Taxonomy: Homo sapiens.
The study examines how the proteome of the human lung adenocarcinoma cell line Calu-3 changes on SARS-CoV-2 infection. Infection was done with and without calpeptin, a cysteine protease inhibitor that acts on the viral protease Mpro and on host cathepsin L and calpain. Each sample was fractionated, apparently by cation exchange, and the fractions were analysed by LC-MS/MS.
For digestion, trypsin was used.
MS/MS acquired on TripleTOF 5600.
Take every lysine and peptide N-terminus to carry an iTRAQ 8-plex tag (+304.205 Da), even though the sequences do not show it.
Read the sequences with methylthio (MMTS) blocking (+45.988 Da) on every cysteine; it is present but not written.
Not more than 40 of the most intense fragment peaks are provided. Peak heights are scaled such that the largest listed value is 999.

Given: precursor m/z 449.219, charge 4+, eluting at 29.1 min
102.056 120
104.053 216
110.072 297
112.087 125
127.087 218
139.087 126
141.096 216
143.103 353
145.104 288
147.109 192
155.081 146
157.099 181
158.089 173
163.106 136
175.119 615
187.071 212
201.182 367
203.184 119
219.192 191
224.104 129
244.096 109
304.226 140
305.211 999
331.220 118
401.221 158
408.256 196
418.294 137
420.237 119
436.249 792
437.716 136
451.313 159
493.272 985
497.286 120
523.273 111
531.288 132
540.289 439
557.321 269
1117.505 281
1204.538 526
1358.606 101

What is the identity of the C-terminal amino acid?
Arginine (R).

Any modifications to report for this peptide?
None to report.

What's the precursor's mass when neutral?
1792.847 Da; that is (m/z − 1.00728) times 4.

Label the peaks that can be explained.
y_1 (175.119), y_2 (331.220), y_4 (557.321), y_7^2 (437.716), y_10 (1117.505), y_11 (1204.538), y_13 (1358.606), b_1 (436.249), b_2 (493.272), y_4-NH3 (540.289), a_1 (408.256), int. GP-CO (127.087), int. GP (155.081), int. GE (187.071), imm(E) (102.056), imm(M) (104.053), imm(R-NH3) (112.087), tag ion (305.211)

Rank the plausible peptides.
MGPSGGEGMEPERR
Probability: 99%

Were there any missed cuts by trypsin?
Yes; the enzyme missed 1, after R13.

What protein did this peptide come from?
LIM and SH3 domain protein 1 (LASP1, Q14847), residues 131 to 144.

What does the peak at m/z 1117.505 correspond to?
The annotation at m/z 1117.505 is y_10, which stands for the last 10 residues (GGEGMEPERR), charge 1+.